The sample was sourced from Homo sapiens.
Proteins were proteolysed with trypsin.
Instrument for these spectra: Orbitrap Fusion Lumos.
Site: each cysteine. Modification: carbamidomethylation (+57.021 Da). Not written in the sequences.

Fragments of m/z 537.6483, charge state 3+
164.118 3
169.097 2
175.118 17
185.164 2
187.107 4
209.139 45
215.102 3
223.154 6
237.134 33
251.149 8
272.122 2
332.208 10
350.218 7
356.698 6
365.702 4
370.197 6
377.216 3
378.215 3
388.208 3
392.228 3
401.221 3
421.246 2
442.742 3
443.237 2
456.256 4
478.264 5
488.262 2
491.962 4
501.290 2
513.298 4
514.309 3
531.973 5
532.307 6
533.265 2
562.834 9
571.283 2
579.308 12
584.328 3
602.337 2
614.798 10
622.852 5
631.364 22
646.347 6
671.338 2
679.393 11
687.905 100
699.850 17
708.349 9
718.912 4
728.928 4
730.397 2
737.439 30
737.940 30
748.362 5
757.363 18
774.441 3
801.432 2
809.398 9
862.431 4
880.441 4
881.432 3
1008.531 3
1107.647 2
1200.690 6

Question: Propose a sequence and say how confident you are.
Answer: HVLHVQLNRPNKR, almost certain, 99%

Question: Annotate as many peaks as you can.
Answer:
687.905 y11^2
209.139 a2
237.134 b2
737.940 y12^2+i
737.439 y12^2
631.364 y10^2
175.118 y1
679.393 y11-17^2
332.208 b3-18
562.834 y9^2
251.149 int LH
350.218 b3
532.307 parent-17^3+i
646.347 b11-17^2
223.154 int LH-28
622.852 y10-17^2
531.973 parent-17^3
728.928 y12-17^2
718.912 b12^2
491.962 y12^3
513.298 y8^2
514.309 y4
421.246 y10^3